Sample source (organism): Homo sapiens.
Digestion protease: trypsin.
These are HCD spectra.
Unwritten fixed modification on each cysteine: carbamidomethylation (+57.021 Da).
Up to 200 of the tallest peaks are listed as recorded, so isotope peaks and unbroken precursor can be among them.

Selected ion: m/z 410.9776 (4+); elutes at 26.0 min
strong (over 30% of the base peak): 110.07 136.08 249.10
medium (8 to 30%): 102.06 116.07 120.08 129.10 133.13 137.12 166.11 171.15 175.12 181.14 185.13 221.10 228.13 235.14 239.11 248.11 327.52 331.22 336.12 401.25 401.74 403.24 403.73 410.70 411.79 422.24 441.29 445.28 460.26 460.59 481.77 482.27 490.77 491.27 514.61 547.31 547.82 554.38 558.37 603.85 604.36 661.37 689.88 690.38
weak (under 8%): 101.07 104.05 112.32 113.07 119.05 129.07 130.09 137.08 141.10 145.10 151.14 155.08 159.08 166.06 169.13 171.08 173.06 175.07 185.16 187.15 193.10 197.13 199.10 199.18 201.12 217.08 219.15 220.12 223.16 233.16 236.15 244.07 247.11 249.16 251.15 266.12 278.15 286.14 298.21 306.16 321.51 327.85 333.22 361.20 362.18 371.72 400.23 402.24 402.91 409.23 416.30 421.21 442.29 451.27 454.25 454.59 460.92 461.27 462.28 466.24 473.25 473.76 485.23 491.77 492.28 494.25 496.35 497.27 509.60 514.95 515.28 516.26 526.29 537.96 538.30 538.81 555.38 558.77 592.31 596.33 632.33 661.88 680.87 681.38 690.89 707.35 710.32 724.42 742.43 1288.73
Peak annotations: 175.12 y1 | 331.22 y2 | 166.11 y2^2 | 742.43 y6 | 371.72 y6^2 | 422.24 y7^2 | 490.77 y8^2 | 327.52 y8^3 | 547.31 y9^2 | 603.85 y10^2 | 402.91 y10^3 | 689.88 y12^2 | 460.26 y12^3 | 514.61 y13^3 | 724.42 y6-H2O | 481.77 y8-H2O^2 | 680.87 y12-H2O^2 | 681.38 y12-NH3^2 | 235.14 a2 | 286.14 int. GDI | 336.12 int. YGD | 400.23 int. KDR | 110.07 imm(H) | 136.08 imm(Y) | 137.08 imm(Y)+i | 236.15 a2+i | 327.85 y8^3+i | 460.59 y12^3+i | 460.92 y12^3+2i | 482.27 y8-H2O^2+i | 491.27 y8^2+i | 491.77 y8^2+2i | 492.28 y8^2+3i | 514.95 y13^3+i | 515.28 y13^3+2i | 547.82 y9^2+i | 604.36 y10^2+i | 690.38 y12^2+i
Best match: VYGDIIHTPAKDRR
ID confidence: very high
PTMs: none
Formula: C72H117N23O21
Share of listed intensity explained: 44%
Bond coverage: 9 of 13
Protein's organism: Homo sapiens
Measured neutral mass: 1639.881 Da